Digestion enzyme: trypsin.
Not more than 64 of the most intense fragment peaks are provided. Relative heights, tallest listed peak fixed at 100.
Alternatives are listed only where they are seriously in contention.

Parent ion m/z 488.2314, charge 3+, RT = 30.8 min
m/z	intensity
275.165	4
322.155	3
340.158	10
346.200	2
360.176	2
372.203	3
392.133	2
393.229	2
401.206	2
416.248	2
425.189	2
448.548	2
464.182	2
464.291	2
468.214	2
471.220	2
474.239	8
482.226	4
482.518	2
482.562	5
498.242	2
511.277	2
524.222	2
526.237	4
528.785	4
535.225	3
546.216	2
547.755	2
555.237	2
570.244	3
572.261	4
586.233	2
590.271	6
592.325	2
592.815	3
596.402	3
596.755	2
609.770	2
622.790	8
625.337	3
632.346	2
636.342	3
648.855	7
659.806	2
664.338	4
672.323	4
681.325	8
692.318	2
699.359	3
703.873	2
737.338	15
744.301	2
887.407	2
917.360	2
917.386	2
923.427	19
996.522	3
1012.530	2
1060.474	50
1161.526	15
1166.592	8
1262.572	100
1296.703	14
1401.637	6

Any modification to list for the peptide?
Nope.

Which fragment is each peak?
275.165 (y3) | 340.158 (int(TTH)) | 346.200 (y4) | 360.176 (y7-H2O++) | 425.189 (int(THW)) | 482.226 (precursor-H2O+++) | 482.562 (precursor-NH3+++) | 526.237 (int(TTHW)) | 572.261 (y6-H2O) | 586.233 (int(HWFD)) | 590.271 (y6) | 622.790 (y11-H2O++) | 672.323 (y12-H2O++) | 681.325 (y12++) | 737.338 (y7) | 923.427 (y8) | 1060.474 (y9) | 1161.526 (y10) | 1262.572 (y11)

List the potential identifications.
1. TVTTHWFDEAAGK - 99%

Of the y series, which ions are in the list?
y3, y4, y6, y7, y8, y9, y10, y11 and y12.

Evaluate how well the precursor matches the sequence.
The m/z calculates to 488.2369, so the error is -11.2 ppm.

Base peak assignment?
m/z 1262.572 is labelled y11, which refers to the last 11 residues (TTHWFDEAAGK), charge 1+.